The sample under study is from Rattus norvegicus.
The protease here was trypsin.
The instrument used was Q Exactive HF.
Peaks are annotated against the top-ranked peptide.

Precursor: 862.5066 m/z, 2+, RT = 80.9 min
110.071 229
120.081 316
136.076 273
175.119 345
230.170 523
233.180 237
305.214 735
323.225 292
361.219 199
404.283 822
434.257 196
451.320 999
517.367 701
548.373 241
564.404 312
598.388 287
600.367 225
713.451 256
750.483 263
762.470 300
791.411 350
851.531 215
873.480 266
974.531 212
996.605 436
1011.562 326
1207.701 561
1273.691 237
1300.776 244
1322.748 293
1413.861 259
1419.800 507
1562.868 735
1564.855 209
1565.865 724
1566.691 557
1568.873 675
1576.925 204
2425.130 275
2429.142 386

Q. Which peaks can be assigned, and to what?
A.
ion	m/z
y1	451.320
y2	564.404
y3	750.483
y4	851.531
y5	1011.562
y8	1322.748
b3	600.367
b4	713.451
b5	873.480
b6	974.531
b8	1273.691
intact tag	305.214

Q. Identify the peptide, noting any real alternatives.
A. [TMTpro]-PPTLC[Carbamidomethyl]TWLK[TMTpro] - near certain